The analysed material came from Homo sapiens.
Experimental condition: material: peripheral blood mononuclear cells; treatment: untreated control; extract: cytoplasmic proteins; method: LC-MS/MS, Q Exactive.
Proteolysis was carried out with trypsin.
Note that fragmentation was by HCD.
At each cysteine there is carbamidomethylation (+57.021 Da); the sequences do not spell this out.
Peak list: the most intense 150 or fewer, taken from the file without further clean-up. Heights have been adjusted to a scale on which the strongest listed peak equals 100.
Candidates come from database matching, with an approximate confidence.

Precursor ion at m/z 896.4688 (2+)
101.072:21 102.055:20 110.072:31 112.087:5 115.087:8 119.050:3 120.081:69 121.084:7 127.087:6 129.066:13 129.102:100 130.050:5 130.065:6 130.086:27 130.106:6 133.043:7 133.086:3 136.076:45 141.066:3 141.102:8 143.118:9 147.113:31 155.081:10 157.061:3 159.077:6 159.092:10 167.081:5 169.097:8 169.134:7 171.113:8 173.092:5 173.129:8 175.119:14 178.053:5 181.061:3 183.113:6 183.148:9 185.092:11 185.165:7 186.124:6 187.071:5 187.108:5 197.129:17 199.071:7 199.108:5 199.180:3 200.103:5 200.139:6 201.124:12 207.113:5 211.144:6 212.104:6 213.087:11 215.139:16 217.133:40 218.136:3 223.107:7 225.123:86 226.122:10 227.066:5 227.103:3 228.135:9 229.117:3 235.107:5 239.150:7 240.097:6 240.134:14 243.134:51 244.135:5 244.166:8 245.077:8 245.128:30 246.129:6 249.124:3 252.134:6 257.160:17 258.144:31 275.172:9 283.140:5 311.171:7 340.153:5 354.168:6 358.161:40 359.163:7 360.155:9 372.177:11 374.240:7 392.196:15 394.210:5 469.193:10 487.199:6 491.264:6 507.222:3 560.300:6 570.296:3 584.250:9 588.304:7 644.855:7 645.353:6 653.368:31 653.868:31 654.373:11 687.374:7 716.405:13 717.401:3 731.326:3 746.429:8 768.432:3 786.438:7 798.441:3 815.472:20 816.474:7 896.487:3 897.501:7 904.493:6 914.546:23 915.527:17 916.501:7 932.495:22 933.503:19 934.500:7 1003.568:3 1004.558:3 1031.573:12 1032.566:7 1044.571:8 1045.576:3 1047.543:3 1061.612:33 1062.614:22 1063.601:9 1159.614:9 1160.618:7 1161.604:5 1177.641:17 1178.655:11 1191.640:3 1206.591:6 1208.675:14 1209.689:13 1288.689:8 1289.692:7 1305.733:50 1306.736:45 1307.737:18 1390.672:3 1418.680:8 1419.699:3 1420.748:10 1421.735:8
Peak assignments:
129.102  y1-18
225.123  b2-18
120.081  F immonium
243.134  b2
1305.733  y11
1306.736  y11 M+1
358.161  LED internal
217.133  PF-28 internal
1061.612  y9
258.144  y2-17
147.113  y1
653.868  y11^2 M+1
653.368  y11^2
245.128  PF internal
130.086  y1-17
914.546  y8
1062.614  y9 M+1
101.072  Q immonium
102.055  a1
815.472  y7
1307.737  y11 M+2
257.160  y2-18
215.139  a2
392.196  PFF internal
1208.675  y10
716.405  y6
201.124  EV-28 internal
372.177  b3
213.087  DP internal
185.092  DP-28 internal
654.373  y11^2 M+2
469.193  b4-18
1420.748  y12
360.155  DPF internal
228.135  VQ internal
584.250  b5
275.172  y2
245.077  ED internal
1418.680  b12
359.163  LED internal M+1
816.474  y7 M+1
644.855  y11-17^2
374.240  y3
121.084  F immonium M+1
200.139  VQ-28 internal
645.353  y11-17^2 M+1
491.264  PFFV internal
487.199  b4
560.300  y5
354.168  b3-18
246.129  PF internal M+1
159.077  GE-28 internal
187.071  GE internal
244.135  b2 M+1
130.050  b1
112.087  R-17 immonium
394.210  FFV internal
340.153  LED-18 internal
227.066  ED-18 internal
798.441  y7-17
1191.640  y10-17
507.222  DPFF internal
229.117  EV internal
731.326  b6
218.136  PF-28 internal M+1
Proposed peptide: (+42.01)-SLEDPFFVVRGEVQK
Conf.: 0.99
Elemental formula: C82H126N20O25
Theoretical neutral mass: 1790.9203 Da
Precursor error: +1.5 ppm
Share of listed intensity explained: 63%
Protein match: Syntaxin-10 (STX10, O60499)
Location: 2-16
Order not shown by the fragments: G11-E12